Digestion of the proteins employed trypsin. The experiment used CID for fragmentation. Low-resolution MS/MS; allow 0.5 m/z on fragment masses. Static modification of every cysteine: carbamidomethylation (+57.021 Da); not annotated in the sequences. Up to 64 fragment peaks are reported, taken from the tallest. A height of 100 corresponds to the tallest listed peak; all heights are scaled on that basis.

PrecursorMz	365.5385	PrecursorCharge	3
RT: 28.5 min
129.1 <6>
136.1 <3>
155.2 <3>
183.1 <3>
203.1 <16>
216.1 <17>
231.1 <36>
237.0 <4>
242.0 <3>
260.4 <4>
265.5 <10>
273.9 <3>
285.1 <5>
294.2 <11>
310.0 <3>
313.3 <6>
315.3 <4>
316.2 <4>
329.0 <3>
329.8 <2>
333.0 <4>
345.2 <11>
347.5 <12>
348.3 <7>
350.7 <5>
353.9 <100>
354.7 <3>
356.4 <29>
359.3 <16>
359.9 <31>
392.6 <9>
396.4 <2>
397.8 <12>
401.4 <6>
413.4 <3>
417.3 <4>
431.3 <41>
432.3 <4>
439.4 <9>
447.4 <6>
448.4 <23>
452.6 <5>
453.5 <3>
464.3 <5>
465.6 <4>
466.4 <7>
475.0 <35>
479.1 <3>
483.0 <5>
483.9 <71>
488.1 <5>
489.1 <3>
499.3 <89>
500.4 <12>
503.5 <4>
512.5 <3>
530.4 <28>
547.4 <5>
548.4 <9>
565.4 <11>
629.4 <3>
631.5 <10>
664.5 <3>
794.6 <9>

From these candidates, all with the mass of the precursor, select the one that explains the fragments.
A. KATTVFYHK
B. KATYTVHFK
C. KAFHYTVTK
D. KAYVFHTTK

Candidate B: KATYTVHFK. Matching the b and y ions to the spectrum gives 7 for A, 17 for B, 4 for C and 3 for D.

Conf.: confident, 99%
What each peak is: 136.1 is imm(Y), 216.1 is y3^2, 265.5 is y4^2 or y6^3, 294.2 is y2, 359.9 is precursor-H2O^3, 397.8 is y6^2, 401.4 is b7^2, 431.3 is y3, 432.3 is y3 iso1, 439.4 is y7-H2O^2, 448.4 is y7^2, 464.3 is b4, 475.0 is b8^2, 483.9 is y8^2, 530.4 is y4, 548.4 is b5-NH3, 565.4 is b5, 631.5 is y5, 664.5 is b6, 794.6 is y6